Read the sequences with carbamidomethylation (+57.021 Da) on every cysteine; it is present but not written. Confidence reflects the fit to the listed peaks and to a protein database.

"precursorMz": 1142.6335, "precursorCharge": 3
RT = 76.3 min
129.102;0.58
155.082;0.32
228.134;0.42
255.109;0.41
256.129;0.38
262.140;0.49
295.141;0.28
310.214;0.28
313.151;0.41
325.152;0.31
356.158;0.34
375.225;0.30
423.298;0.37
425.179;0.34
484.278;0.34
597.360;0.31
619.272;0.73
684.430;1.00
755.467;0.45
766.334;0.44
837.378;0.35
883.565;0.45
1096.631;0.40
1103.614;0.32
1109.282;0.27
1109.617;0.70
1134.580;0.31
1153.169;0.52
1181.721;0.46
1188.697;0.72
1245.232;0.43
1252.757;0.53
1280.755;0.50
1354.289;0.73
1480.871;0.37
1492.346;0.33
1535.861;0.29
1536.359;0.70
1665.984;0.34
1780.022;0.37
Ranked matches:
1) [Carbamyl]-GPGTSFEFALAIVEALNGKEVAAQVKAPLVLKD	90%
PTMs: carbamylation on the N-terminus; Formula: C156H253N39O47; Theoretical neutral mass: 3424.8606 Da; Protein match: Parkinson disease protein 7 (PARK7, Q99497); Species: Homo sapiens; Observed mass: 3424.879 Da
Peak labels: 155.08 internal-PG | 228.13 internal-LN | 255.11 b3 | 256.13 internal-PGT | 262.14 y2 | 310.21 internal-PLV | 356.16 b4 | 375.23 y3 | 423.30 internal-PLVL | 425.18 b5-H2O | 619.27 internal-PGTSFE | 684.43 y6 | 755.47 y7 | 883.57 y8 | 1096.63 y21++ | 1109.28 y32+++ | 1109.62 y32+++ M+1 | 1153.17 y22++ | 1181.72 y11 | 1188.70 y23++ | 1245.23 y24++ | 1252.76 y12 | 1280.76 y25++ | 1354.29 y26++ | 1480.87 y14 | 1492.35 y28++ | 1535.86 y29++ | 1536.36 y29++ M+1 | 1665.98 y16 | 1780.02 y17

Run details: The sample is from Homo sapiens. Dissociation method: HCD.